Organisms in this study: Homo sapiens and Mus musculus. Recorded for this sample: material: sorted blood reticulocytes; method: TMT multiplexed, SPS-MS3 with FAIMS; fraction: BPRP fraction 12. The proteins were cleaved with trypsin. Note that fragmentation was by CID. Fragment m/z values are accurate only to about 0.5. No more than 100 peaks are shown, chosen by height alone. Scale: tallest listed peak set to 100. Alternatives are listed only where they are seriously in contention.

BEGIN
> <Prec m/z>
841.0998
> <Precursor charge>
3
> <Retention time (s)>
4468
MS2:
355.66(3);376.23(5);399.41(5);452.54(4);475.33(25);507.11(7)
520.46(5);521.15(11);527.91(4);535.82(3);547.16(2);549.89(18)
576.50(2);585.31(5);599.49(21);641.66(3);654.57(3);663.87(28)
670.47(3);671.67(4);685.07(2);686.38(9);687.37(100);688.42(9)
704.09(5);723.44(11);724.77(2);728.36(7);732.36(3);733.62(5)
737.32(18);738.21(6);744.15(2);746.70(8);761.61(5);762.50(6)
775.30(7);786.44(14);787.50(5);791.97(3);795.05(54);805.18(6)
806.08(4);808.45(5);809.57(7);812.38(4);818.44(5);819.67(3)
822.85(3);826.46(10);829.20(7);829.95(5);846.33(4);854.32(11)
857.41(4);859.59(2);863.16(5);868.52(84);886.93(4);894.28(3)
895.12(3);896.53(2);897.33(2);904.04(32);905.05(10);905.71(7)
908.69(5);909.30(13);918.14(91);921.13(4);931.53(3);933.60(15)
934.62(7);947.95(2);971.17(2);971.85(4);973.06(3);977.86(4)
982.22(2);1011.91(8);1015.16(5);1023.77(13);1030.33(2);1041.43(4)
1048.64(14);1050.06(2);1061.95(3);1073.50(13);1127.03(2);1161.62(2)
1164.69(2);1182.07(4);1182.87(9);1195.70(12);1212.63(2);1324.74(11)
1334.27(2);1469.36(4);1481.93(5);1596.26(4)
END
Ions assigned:
y1	376.23
y2	475.33
y4	687.37
y5	786.44
y6	933.60
y7	1048.64
y8	1195.70
y9	1324.74
y12^2	809.57
b7	1041.43
b7^2	521.15
b8^2	549.89
b9^2	599.49
b10^2	663.87
b11^2	737.32
b12^2	795.05
b13^2	868.52
b14^2	918.14
b16^2	1023.77
b17^2	1073.50
b4-H2O	686.38
y4 13C	688.42
y5 13C	787.50
y6 13C	934.62
Peptide call: [TMT6plex]-C[Carbamidomethyl]ANETVHGVEFDFVPDVK[TMT6plex]
Probability: 99%
Molecular formula: C107[13C]8H175N25[15N]2O34S
Calculated mass: 2520.2725 Da
Precursor mass error: +2.0 ppm
Intensity explained: 62%
Bond coverage: 11 of 17
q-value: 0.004
Source protein: Phosphoserine aminotransferase (Psat1, Q99K85)
Protein positions: 152-169
Residues the ladder does not order: C1-V6, P15-D16